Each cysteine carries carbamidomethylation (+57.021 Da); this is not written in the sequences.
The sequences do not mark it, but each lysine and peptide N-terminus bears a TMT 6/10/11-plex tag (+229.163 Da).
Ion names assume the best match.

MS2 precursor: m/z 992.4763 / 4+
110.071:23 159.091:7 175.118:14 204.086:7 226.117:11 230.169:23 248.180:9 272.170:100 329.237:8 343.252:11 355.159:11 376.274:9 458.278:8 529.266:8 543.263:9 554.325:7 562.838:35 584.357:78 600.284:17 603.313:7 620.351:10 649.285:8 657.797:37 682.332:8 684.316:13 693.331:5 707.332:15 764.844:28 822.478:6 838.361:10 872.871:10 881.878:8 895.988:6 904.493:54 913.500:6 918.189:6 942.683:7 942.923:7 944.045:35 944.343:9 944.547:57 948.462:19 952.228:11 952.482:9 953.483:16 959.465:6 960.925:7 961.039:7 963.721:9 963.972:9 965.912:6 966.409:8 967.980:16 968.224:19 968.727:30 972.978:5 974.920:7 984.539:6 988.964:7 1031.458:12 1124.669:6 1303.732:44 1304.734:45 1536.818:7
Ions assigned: {"272.170": "y2", "904.493": "y14-H3PO4^2", "657.797": "b10^2", "562.838": "y8-H3PO4^2", "764.844": "b12^2", "110.071": "immonium H", "230.169": "intact tag", "968.224": "precursor-H3PO4^4 13C", "948.462": "b7", "600.284": "b9^2", "967.980": "precursor-H3PO4^4", "953.483": "y14^2", "707.332": "b11^2", "175.118": "y1", "684.316": "int PQETLN(deam)", "1031.458": "b16^2", "226.117": "int PQ", "355.159": "int PQE", "872.871": "b14-H2O^2", "620.351": "y9-H3PO4^2", "838.361": "b13^2", "543.263": "b8^2", "329.237": "b1", "458.278": "b2", "966.409": "b15-NH3^2", "881.878": "b14^2", "649.285": "b10-NH3^2", "603.313": "y8-NH3^2", "159.091": "immonium W", "961.039": "y15-H3PO4^2", "974.920": "b15^2", "965.912": "b15-H2O^2", "1124.669": "y8-H3PO4"}
First choice: VEMGTSNHNDVDM(ox)SWIPQETLN(deam)QINKAS(ph)PR (prob. 90%)
Error: +1.7 ppm
Bond coverage: 14 of 29
Taxon: Danio rerio
Stretches of unproven order: M3-N7, P17-S28

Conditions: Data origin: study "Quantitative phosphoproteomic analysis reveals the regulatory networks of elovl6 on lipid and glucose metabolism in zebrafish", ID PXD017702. Sample origin: Danio rerio. Sample conditions: material: liver; extract: IMAC phosphopeptide enrichment; tmt mix: wild type and elovl6 knockout livers. Digest: trypsin. MS instrument: Q Exactive Plus | fragmentation: HCD.